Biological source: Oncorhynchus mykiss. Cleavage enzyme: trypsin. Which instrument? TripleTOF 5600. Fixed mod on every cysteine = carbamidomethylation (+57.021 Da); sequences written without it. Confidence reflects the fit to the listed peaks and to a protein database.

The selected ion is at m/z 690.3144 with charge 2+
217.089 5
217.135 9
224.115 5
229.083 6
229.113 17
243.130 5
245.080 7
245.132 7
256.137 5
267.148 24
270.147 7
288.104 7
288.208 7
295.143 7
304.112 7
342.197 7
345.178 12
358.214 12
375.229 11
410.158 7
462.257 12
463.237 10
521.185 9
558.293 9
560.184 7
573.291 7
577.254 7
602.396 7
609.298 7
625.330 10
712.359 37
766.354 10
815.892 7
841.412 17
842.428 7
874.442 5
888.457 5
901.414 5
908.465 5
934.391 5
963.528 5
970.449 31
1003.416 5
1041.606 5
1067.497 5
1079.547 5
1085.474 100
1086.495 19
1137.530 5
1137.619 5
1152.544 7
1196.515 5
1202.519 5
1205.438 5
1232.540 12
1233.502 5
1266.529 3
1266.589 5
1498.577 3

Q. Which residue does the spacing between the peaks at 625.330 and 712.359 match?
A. The interval measures 87.029 and matches serine (S), residue mass 87.032.

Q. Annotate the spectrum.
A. 288.208 y_2+ +LR | 375.229 y_3+ +S | 625.330 y_5+ +YS | 712.359 y_6+ +S | 841.412 y_7+ +E | 970.449 y_8+ +E | 1085.474 y_9+ +D | 1232.540 y_10+ +F | 295.143 b_2+ +FF | 358.214 y_3-NH3+ | 267.148 a_2+ | 521.185 int(FDEE)

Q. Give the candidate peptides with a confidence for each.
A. FFDEESYSSLR (confidence 99%)

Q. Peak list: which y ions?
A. y2, y3, y5, y6, y7, y8, y9 and y10.

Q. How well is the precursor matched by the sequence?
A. Against the calculated m/z of 690.3093, the error is +7.3 ppm.

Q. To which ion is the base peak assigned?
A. m/z 1085.474 is assigned as y_9+, that is, the last 9 residues (DEESYSSLR), charge 1+.